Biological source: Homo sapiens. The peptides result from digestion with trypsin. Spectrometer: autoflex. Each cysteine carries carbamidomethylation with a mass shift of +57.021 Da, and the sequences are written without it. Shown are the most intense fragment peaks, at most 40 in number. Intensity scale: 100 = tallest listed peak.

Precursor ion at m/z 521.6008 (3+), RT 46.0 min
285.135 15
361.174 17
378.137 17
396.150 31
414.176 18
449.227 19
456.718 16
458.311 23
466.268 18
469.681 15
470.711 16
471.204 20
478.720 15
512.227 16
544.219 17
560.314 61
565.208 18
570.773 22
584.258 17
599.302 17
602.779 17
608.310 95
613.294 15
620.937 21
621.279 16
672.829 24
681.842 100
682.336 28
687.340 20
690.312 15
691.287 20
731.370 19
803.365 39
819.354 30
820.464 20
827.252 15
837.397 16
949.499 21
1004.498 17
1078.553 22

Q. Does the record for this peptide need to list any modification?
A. The answer is no.

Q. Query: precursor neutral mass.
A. With 1.00728 as the proton mass, (m/z − 1.00728) × 3 = 1561.781 Da.

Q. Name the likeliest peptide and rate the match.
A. TVFHEEFIHYLK (high, 99%)

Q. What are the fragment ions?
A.
378.137	HEE-H2O internal
396.150	HEE internal
414.176	FHE internal
560.314	y4
570.773	b9^2+
599.302	y9-H2O^2+
608.310	y9^2+
672.829	y10-H2O^2+
681.842	y10^2+
731.370	y11^2+
820.464	y6
949.499	y7
1078.553	y8

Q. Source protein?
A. Condensin complex subunit 3 (NCAPG, Q9BPX3), residues 42 to 53.

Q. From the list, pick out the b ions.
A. b9.

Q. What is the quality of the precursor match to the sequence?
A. The computed m/z is 521.6049; the error is therefore -7.9 ppm.

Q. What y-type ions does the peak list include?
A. y4, y6, y7, y8, y9, y10 and y11.